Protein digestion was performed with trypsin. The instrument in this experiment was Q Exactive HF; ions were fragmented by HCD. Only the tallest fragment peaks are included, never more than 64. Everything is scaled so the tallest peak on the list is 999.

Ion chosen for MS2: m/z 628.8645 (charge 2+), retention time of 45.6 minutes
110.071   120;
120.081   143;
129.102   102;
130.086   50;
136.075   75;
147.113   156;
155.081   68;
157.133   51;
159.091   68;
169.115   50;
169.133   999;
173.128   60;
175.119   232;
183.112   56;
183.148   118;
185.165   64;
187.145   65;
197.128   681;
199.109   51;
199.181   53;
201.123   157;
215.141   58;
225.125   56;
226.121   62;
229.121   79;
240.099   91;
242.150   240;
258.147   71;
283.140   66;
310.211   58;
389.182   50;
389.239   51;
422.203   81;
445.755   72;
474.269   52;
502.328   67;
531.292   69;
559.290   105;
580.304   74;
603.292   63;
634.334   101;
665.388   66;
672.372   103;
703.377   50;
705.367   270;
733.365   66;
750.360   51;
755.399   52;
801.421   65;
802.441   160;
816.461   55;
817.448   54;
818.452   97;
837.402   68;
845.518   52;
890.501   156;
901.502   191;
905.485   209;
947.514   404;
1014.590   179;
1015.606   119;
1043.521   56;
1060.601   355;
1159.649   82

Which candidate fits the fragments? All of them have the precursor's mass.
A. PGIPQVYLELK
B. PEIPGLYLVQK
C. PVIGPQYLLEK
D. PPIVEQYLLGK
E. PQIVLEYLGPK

C. A count of matched b and y ions gives 6 for A, 1 for B, 12 for C, 1 for D and 2 for E.

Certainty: 0.99
Fragment ions:
m/z 129.102: y1-H2O
m/z 130.086: y1-NH3
m/z 136.075: imm Y
m/z 147.113: y1
m/z 155.081: int GP
m/z 169.133: a2
m/z 197.128: b2
m/z 226.121: int PQ
m/z 258.147: y2-H2O
m/z 283.140: int GPQ
m/z 310.211: b3
m/z 389.182: int PQY
m/z 389.239: y3
m/z 445.755: y7 2+
m/z 474.269: y8 2+
m/z 502.328: y4
m/z 665.388: y5
m/z 755.399: b7
m/z 890.501: y7
m/z 947.514: y8
m/z 1060.601: y9